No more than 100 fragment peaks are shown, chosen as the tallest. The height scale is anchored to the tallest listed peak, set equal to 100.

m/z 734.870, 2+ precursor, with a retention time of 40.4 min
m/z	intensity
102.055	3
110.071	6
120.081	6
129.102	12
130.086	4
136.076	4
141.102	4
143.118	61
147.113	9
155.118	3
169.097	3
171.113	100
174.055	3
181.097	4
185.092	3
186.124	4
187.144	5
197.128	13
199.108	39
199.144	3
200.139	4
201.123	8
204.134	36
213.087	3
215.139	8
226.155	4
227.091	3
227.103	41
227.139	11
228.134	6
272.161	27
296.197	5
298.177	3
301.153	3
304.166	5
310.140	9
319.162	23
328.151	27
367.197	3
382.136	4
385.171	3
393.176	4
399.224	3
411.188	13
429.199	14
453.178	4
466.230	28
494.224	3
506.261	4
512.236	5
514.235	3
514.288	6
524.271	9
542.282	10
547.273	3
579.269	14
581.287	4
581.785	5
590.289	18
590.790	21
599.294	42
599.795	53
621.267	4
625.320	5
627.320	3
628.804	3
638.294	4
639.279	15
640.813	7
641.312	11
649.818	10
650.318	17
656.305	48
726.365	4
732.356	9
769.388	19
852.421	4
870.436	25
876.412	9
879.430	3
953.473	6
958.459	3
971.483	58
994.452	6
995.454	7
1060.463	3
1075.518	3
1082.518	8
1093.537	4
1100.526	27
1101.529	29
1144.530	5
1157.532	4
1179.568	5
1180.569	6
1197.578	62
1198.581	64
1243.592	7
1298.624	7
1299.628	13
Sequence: AVTPETTIW(kyn)FDGK
Estimated confidence: fairly high
Modifications: oxidation to kynurenine on W9
Molecular formula: C67H101N15O22
Theoretical neutral mass: 1467.7246 Da
Explained intensity: 74%
Bond coverage: 11 of 12
Measured neutral mass: 1467.725 Da
Interpreted peaks: 102.06 imm(E); 120.08 imm(F); 129.10 y1-H2O; 130.09 y1-NH3; 143.12 a2; 147.11 y1; 171.11 b2; 181.10 internal TP-H2O; 186.12 y2-H2O; 187.14 internal TI-CO; 197.13 internal TI-H2O; 199.11 internal TP; 201.12 internal VT; 204.13 y2; 215.14 internal TI; 227.10 internal PE; 272.16 b3; 298.18 internal VTP; 301.15 y3-H2O; 304.17 internal IW(kyn); 310.14 internal TPE-H2O; 319.16 y3; 328.15 internal TPE; 429.20 internal TPET; 453.18 internal W(kyn)FD; 466.23 y4; 506.26 internal TTIW(kyn); 542.28 internal PETTI; 581.29 b6-H2O; 590.29 y10-H2O++; 590.79 y10-H2O++ isotope; 638.29 y5-H2O; 639.28 y5-NH3; 640.81 y11-H2O++; 641.31 y11-H2O++ isotope; 649.82 y11++; 656.31 y5; 732.36 internal PETTIW(kyn); 769.39 y6; 852.42 y7-H2O; 870.44 y7; 953.47 y8-H2O; 971.48 y8; 1082.52 y9-H2O; 1100.53 y9; 1101.53 y9 isotope; 1179.57 y10-H2O; 1180.57 y10-H2O isotope; 1197.58 y10; 1198.58 y10 isotope; 1298.62 y11

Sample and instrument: Sample from Prevotella intermedia ATCC 25611 = DSM 20706. For digestion, trypsin was used. MS instrument: Orbitrap Fusion Lumos | fragmentation: HCD.